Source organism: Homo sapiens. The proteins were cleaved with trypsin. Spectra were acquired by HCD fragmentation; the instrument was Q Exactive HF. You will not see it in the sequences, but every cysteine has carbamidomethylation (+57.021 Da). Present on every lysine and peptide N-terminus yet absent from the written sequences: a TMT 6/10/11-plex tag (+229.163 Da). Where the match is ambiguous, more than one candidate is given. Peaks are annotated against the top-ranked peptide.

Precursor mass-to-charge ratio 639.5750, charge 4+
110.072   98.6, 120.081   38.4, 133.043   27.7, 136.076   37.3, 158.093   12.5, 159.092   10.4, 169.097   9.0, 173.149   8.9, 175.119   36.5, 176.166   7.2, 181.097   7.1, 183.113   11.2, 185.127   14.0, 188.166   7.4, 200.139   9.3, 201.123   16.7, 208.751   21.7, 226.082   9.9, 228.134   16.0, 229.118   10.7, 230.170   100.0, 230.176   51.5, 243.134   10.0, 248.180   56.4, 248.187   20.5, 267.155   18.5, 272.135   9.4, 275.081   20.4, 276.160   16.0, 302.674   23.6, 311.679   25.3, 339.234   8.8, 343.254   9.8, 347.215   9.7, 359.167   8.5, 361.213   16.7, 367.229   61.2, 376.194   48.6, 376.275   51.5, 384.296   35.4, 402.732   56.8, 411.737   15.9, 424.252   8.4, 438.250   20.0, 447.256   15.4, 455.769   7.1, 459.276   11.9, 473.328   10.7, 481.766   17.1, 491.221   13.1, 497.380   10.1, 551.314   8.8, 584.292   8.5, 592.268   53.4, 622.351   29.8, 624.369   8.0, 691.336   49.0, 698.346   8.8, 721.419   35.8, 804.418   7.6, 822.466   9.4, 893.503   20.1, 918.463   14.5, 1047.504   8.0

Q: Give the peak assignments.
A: y1 +R = 175.119 | y3 +SN = 376.194 | y4 +D = 491.221 | y5 +T = 592.268 | y6 +V = 691.336 | y7 +L = 804.418 | y8 +N = 918.463 | y9 +E = 1047.504 | b1 +H = 367.229 | b3 +PS = 551.314 | b3 2+ = 276.160 | b4 +A = 622.351 | b4 2+ = 311.679 | b5 +V = 721.419 | b5 2+ = 361.213 | b6 +T = 822.466 | b6 2+ = 411.737 | b7 +A = 893.503 | b7 2+ = 447.256 | b9 2+ +CN = 584.292 | b11 2+ +LD = 698.346 | y1-NH3 = 158.093 | y2-NH3 = 272.135 | y3-NH3 = 359.167 | b3-H2O 2+ = 267.155 | b4-H2O 2+ = 302.674 | b6-H2O 2+ = 402.732 | b7-H2O 2+ = 438.250 | a1 = 339.234 | internal-VT-H2O = 183.113 | internal-NL-CO = 200.139 | internal-VT = 201.123 | internal-NL = 228.134 | internal-LD = 229.118 | internal-LE = 243.134 | internal-CN = 275.081 | H immonium = 110.072 | C(cam) immonium = 133.043 | intact tag = 230.170

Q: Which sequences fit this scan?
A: HPSAVTACNLDLENLVTDSNR (prob. 0.99)

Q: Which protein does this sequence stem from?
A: Coatomer subunit gamma-1 (COPG1, Q9Y678), residues 318 to 338.

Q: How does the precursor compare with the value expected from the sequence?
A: The m/z calculates to 639.5735, so the error is +2.4 ppm.

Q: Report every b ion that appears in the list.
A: b1, b3, b4, b5, b6, b7, b9 and b11.

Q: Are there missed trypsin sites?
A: None were missed.